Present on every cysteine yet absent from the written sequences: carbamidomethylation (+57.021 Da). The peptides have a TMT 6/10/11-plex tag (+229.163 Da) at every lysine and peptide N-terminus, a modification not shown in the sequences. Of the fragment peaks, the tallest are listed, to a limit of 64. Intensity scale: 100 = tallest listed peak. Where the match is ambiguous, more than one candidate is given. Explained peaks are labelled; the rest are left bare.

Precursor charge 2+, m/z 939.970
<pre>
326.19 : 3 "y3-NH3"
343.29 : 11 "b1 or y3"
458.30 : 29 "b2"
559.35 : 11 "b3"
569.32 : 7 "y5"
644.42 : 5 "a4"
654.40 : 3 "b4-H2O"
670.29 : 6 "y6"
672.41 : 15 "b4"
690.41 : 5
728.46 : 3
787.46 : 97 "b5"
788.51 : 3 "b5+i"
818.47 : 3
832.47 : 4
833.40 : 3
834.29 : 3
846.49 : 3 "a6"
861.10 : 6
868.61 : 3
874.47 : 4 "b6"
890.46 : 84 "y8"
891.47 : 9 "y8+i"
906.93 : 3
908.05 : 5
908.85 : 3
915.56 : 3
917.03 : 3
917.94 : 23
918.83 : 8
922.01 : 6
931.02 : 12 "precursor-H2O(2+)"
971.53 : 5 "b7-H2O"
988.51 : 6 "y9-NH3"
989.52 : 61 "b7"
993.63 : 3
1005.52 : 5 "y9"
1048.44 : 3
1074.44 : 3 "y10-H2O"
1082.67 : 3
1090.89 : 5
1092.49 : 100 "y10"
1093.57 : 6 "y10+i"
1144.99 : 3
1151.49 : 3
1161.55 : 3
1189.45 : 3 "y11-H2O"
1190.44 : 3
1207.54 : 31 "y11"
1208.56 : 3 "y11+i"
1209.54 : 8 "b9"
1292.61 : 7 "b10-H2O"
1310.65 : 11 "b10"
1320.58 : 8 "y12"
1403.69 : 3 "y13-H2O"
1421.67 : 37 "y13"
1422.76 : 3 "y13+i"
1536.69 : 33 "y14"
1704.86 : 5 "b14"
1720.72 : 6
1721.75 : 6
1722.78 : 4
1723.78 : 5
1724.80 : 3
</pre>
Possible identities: {"IDTLN(deam)SDGYTPEPAR": "confident"}
PTMs: deamidation on N5
Chemical formula: C78[13C]4H128N19[15N]O30
Theoretical neutral mass: 1877.9210 Da
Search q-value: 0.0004
Taxon: Homo sapiens
Residues the ladder does not order: G8-Y9, P11-A14

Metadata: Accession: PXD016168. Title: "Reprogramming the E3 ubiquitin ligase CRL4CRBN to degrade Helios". Species sampled: Homo sapiens. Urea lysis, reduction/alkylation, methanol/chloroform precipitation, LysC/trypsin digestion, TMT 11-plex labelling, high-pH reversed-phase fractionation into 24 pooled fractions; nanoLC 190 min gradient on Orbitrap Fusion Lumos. Recorded for this sample: run type: fraction series; strain: Jurkat; material: cells; health: T-cell acute lymphoblastic leukemia cell line; time: 4 hours; tmt channels: vehicle (DMSO) x3, ALV1 1 µM, ALV2 1 µM; fraction: 3. The proteins were cleaved with trypsin. Tandem mass spectra were obtained on Orbitrap Fusion Lumos by means of CID fragmentation. Fragments were measured at unit resolution, so match them within 0.5 m/z.